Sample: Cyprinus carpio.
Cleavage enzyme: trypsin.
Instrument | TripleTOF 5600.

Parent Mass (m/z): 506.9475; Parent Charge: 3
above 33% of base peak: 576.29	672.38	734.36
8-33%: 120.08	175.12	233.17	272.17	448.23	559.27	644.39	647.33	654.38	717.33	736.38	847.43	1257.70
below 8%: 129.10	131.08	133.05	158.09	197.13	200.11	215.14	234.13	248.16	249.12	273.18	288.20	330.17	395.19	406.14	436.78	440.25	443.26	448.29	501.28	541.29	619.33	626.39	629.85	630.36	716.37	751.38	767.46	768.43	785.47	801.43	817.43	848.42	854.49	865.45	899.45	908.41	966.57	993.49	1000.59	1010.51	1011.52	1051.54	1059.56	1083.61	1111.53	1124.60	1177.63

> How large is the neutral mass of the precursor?
The value is 1517.821 Da, the product of (m/z − 1.00728) and 3.

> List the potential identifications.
{"LTKVETISAQC[+57.0215]IR": "99%"}

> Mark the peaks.
734.36 (y6), 576.29 (y4), 672.38 (b6), 647.33 (y5), 654.38 (b6-18), 448.23 (y3), 559.27 (y4-17), 717.33 (y6-17), 847.43 (y7), 175.12 (y1), 767.46 (b7-18), 215.14 (b2), 785.47 (b7), 330.17 (VET internal), 288.20 (y2), 501.28 (parent-17^3), 854.49 (b8-18), 158.09 (y1-17), 197.13 (b2-18)